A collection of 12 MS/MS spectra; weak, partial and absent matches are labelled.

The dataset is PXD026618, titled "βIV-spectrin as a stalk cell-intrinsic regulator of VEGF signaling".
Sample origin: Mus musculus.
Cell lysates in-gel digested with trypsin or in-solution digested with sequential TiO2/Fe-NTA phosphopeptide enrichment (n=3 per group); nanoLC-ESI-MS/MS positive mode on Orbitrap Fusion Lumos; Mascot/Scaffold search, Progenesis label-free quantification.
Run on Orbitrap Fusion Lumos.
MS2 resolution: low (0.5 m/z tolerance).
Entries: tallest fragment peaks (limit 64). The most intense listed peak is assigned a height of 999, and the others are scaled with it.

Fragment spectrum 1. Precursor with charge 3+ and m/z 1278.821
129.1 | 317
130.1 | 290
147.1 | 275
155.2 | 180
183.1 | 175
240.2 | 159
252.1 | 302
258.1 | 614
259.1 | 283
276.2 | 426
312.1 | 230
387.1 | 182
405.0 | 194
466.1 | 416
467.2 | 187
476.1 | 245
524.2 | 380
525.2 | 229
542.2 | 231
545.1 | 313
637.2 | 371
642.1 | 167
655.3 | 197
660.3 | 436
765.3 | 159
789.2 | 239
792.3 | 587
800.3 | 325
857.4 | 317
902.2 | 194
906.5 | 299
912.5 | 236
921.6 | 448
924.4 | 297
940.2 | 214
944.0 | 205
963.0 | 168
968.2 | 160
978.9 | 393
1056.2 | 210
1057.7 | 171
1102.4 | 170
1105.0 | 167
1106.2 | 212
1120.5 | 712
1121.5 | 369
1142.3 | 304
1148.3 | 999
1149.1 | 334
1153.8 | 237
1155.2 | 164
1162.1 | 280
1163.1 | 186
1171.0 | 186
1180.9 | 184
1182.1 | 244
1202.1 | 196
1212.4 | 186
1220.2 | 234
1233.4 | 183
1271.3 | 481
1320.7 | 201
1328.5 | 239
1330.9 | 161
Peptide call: S(ph)LEETLHNVDLS(ph)S(ph)DDELPRDEEALEDS(ph)AEEK
Confidence: probable
Elemental formula: C144H232N38O76P4
Ions assigned: 129.1 y_1-H2O; 147.1 y_1; 183.1 b_2-H3PO4; 276.2 y_2; 312.1 b_3-H3PO4; 405.0 y_3; 476.1 y_4; 542.2 b_5-H3PO4; 545.1 y_5-H3PO4; 655.3 b_6-H3PO4; 660.3 y_6-H3PO4; 792.3 b_7-H3PO4; 921.6 y_16-H3PO4++; 978.9 y_17-H3PO4++; 1102.4 y_10-H3PO4

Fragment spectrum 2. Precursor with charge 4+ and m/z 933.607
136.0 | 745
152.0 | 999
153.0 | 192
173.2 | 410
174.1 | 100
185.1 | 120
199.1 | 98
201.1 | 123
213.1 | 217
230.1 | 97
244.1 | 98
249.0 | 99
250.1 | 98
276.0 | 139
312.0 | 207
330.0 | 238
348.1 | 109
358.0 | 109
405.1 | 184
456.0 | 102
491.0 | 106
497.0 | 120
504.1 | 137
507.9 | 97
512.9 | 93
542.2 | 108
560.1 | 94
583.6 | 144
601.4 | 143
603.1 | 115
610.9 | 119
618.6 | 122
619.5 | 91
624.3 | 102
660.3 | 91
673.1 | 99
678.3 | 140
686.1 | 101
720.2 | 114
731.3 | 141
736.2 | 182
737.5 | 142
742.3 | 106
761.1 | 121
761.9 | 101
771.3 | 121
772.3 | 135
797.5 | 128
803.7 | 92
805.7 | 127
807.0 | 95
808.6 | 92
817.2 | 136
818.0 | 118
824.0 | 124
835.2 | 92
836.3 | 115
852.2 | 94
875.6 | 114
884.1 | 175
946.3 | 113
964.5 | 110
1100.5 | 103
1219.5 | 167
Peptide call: unknown

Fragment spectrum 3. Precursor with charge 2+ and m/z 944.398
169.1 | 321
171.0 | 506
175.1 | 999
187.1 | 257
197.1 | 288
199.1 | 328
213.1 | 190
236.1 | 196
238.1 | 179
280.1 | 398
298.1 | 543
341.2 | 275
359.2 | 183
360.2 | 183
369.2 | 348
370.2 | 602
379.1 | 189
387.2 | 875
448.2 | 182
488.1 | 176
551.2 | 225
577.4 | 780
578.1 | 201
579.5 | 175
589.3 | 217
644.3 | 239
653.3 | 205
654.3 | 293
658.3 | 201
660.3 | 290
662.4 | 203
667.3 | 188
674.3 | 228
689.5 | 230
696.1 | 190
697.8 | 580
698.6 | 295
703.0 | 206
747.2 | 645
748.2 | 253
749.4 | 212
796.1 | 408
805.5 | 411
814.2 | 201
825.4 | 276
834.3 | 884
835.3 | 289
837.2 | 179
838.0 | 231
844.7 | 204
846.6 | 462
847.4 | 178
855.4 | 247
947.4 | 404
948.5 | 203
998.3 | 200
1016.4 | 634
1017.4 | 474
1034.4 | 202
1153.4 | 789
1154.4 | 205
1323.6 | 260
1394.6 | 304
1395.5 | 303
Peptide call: TPVAS(ph)THS(ph)ISSATTPDR
Confidence: uncertain
Alternatives: TPVAST(ph)HS(ph)ISSATTPDR (outside chance); TPVAS(ph)T(ph)HSISSATTPDR (outside chance)
Ions assigned, assuming the first: 171.0 a_2; 175.1 y_1; 199.1 b_2; 280.1 b_3-H2O; 298.1 b_3; 341.2 a_4; 369.2 b_4; 370.2 y_3-NH3; 387.2 y_3; 488.1 y_4; 577.4 y_11-H3PO4++; 589.3 y_5; 660.3 y_6; 747.2 y_7; 748.2 y_7 isotope; 796.1 y_14++; 834.3 y_8; 835.3 y_8 isotope; 947.4 y_9; 948.5 y_9 isotope; 1016.4 y_10-H3PO4; 1017.4 y_10-H3PO4 isotope; 1153.4 y_11-H3PO4; 1154.4 y_11-H3PO4 isotope

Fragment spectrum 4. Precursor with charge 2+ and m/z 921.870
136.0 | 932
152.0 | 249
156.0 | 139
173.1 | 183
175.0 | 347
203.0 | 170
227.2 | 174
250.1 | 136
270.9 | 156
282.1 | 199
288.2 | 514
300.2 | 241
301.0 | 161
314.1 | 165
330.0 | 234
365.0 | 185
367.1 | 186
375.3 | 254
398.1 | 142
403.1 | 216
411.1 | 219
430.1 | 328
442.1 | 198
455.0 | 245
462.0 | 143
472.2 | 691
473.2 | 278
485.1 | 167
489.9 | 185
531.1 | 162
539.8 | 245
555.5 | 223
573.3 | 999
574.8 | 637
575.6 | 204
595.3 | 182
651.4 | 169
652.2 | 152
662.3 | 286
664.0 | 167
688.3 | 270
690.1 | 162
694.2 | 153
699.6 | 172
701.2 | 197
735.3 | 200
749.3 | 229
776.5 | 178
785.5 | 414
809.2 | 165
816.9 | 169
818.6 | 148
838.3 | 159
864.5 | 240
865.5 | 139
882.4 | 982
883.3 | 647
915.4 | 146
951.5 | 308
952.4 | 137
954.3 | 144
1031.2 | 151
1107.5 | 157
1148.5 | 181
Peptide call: FS(ph)TYSQS(ph)PPDTPSLR
Confidence: outside chance
Alternatives: FST(ph)YSQS(ph)PPDTPSLR (outside chance); FSTYS(ph)QS(ph)PPDTPSLR (outside chance); FS(ph)TYS(ph)QSPPDTPSLR (outside chance)
Ions assigned, assuming the first: 136.0 imm Y; 175.0 y_1; 288.2 y_2; 375.3 y_3; 398.1 b_3-H2O; 472.2 y_4; 473.2 y_4 isotope; 573.3 y_5; 688.3 y_6; 785.5 y_7; 882.4 y_8; 883.3 y_8 isotope; 951.5 y_9-H3PO4; 952.4 y_9-H3PO4 isotope

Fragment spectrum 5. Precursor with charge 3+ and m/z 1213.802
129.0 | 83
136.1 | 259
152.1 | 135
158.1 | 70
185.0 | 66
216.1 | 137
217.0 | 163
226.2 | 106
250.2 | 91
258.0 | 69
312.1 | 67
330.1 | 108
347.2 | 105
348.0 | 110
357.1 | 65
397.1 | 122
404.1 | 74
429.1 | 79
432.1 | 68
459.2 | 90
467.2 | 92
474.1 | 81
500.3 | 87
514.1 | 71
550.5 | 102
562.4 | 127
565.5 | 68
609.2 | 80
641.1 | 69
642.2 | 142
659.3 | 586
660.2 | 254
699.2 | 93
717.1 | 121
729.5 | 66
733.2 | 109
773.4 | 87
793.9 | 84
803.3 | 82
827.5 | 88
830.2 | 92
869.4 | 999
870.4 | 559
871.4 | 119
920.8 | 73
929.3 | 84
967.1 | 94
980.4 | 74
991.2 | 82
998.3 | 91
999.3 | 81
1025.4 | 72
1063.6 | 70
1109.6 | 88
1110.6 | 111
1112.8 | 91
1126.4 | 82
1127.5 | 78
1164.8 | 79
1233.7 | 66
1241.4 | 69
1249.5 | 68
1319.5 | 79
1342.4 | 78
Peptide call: unassigned

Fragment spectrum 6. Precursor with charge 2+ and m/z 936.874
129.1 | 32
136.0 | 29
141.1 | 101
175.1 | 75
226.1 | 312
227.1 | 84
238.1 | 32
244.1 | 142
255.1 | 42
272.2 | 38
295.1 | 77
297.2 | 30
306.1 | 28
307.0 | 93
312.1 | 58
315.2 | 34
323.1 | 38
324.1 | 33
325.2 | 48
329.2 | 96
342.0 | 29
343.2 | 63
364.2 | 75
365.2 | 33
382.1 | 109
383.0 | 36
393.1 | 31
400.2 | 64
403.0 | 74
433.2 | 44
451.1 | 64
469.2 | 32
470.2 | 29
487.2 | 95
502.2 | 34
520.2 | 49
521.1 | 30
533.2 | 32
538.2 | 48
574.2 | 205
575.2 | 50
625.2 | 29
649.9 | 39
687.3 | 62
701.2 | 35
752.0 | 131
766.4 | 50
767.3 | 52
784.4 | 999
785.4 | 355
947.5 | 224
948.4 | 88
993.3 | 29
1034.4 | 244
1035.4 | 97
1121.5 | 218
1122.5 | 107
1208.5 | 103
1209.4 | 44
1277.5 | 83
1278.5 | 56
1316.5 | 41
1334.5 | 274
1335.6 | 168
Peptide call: SSS(ph)VGS(ph)SSSYPISSAGPR
Confidence: outside chance
Alternatives: SS(ph)SVGS(ph)SSSYPISSAGPR (outside chance); S(ph)SSVGS(ph)SSSYPISSAGPR (outside chance); SS(ph)S(ph)VGSSSSYPISSAGPR (outside chance)
Ions assigned, assuming the first: 136.0 imm Y; 244.1 b_3-H3PO4; 255.1 y_2-NH3; 272.2 y_2; 312.1 y_3-NH3; 329.2 y_3; 342.0 b_3; 343.2 b_4-H3PO4; 382.1 y_4-H2O; 383.0 y_4-H2O isotope; 469.2 y_5-H2O; 487.2 y_5; 574.2 y_6; 575.2 y_6 isotope; 687.3 y_7; 752.0 b_7; 767.3 y_8-NH3; 784.4 y_8; 785.4 y_8 isotope; 947.5 y_9; 948.4 y_9 isotope; 1034.4 y_10; 1035.4 y_10 isotope; 1121.5 y_11; 1122.5 y_11 isotope; 1208.5 y_12; 1209.4 y_12 isotope; 1277.5 y_13-H3PO4; 1278.5 y_13-H3PO4 isotope; 1334.5 y_14-H3PO4; 1335.6 y_14-H3PO4 isotope

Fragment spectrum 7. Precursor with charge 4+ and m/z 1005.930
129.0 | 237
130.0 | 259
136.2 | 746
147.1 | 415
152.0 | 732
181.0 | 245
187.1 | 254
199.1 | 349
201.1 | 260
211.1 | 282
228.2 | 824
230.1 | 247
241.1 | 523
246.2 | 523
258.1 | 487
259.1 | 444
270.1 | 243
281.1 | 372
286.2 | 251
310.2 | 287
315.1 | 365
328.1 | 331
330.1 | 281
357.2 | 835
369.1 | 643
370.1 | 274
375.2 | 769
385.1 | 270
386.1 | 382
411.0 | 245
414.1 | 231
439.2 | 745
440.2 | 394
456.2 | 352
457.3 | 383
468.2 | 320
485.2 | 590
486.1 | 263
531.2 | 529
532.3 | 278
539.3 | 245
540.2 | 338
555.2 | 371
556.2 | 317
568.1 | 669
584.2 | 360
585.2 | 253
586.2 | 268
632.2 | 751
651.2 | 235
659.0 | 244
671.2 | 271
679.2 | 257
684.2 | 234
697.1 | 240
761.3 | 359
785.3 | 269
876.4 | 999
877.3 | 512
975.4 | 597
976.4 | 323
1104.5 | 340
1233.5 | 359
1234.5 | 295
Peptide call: not identified

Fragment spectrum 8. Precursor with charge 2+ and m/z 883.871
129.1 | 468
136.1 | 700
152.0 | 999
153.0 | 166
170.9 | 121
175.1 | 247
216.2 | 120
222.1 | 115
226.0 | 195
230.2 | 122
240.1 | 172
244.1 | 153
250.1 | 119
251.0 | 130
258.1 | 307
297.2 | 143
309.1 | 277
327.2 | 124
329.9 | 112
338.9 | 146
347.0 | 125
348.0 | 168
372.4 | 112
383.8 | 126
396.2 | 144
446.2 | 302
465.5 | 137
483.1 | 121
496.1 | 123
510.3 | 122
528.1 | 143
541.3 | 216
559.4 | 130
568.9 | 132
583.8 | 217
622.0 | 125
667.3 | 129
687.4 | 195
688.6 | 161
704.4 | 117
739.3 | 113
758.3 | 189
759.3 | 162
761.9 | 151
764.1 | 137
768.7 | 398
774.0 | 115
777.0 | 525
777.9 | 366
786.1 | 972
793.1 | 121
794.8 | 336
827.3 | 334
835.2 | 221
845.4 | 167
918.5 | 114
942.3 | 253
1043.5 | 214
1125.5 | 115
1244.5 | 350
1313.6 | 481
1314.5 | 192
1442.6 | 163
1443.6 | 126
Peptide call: KES(ph)SNT(ph)DSAGALGTLR
Confidence: uncertain
Alternatives: KES(ph)SNTDS(ph)AGALGTLR (outside chance); KESS(ph)NT(ph)DSAGALGTLR (outside chance); KES(ph)S(ph)NTDSAGALGTLR (outside chance)
Ions assigned, assuming the first: 175.1 y_1; 230.2 a_2; 240.1 b_2-H2O; 258.1 b_2; 327.2 b_3-H3PO4; 446.2 y_4; 528.1 b_5-H3PO4; 541.3 y_5-H2O; 559.4 y_5; 687.4 y_7; 758.3 y_8; 845.4 y_9; 1043.5 y_11-H3PO4; 1244.5 y_13-H3PO4

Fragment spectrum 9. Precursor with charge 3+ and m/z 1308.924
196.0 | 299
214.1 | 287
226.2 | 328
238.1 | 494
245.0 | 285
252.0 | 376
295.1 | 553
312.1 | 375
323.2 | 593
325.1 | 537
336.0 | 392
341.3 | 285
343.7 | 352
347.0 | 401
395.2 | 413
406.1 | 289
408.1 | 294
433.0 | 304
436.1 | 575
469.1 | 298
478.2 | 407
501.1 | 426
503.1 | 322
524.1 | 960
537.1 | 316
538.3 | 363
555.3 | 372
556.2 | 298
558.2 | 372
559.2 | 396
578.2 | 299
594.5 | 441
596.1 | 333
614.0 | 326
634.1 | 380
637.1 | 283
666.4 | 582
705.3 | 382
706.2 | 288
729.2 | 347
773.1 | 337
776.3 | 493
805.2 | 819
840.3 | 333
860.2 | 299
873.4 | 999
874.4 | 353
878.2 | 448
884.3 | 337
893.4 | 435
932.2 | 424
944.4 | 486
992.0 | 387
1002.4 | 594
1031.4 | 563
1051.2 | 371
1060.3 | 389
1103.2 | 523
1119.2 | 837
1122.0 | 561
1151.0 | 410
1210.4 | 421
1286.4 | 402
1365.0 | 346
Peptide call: no confident match

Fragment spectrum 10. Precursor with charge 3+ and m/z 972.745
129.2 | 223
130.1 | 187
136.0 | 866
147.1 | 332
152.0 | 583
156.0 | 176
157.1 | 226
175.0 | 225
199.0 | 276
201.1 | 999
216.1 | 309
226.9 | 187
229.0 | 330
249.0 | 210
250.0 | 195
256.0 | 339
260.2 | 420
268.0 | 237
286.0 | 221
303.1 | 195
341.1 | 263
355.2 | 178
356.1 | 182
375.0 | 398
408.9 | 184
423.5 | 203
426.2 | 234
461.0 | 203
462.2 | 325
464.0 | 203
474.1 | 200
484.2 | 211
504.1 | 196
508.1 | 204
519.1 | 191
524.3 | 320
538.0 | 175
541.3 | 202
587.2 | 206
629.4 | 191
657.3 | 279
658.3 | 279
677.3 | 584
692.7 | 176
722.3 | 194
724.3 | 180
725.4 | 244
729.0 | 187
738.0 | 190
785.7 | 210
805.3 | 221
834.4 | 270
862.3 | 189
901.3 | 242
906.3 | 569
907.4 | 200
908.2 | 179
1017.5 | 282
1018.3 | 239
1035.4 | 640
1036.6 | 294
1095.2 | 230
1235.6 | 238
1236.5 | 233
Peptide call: none found

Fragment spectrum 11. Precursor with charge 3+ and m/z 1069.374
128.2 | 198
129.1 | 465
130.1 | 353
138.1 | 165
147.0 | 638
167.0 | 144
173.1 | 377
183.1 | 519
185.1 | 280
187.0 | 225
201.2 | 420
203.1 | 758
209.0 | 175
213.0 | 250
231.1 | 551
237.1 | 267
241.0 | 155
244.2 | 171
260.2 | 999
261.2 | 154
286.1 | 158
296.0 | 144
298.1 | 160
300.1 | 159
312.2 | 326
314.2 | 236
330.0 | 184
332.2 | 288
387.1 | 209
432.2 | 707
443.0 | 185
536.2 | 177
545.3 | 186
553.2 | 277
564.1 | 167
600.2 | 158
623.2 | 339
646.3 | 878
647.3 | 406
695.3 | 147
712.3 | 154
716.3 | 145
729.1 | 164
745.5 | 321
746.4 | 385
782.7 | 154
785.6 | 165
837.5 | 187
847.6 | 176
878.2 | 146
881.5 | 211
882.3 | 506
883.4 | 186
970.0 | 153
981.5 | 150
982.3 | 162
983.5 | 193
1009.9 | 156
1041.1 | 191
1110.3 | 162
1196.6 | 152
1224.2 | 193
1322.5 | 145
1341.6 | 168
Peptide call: unassigned

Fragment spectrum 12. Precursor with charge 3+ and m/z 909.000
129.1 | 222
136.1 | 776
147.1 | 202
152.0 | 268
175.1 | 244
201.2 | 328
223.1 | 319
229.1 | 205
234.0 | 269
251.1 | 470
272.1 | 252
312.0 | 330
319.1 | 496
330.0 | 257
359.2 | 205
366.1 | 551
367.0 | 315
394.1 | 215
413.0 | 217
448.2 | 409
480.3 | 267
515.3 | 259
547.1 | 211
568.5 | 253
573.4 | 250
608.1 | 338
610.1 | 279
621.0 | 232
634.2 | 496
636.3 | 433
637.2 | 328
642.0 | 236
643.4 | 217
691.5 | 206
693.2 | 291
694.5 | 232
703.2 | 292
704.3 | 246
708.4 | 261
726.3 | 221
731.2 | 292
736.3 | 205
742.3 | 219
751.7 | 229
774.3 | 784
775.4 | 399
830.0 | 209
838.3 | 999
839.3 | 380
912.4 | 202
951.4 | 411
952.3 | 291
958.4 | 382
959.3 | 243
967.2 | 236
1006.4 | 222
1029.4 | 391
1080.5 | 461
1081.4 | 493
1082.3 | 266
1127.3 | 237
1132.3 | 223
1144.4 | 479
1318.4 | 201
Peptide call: IHDLEDDLEMSSDAS(ph)DAS(ph)GEEGSR
Confidence: favoured
Alternatives: IHDLEDDLEMS(ph)SDASDAS(ph)GEEGSR (outside chance); IHDLEDDLEMSS(ph)DASDAS(ph)GEEGSR (outside chance)
Ions assigned, assuming the first: 175.1 y_1; 223.1 a_2; 251.1 b_2; 319.1 y_3; 366.1 b_3; 448.2 y_4; 634.2 y_6; 693.2 b_12++; 703.2 y_7-H3PO4; 774.3 y_8-H3PO4 or y_15-H3PO4++; 838.3 b_7; 839.3 b_7 isotope; 951.4 b_8; 952.3 b_8 isotope; 1080.5 b_9; 1127.3 y_11-H3PO4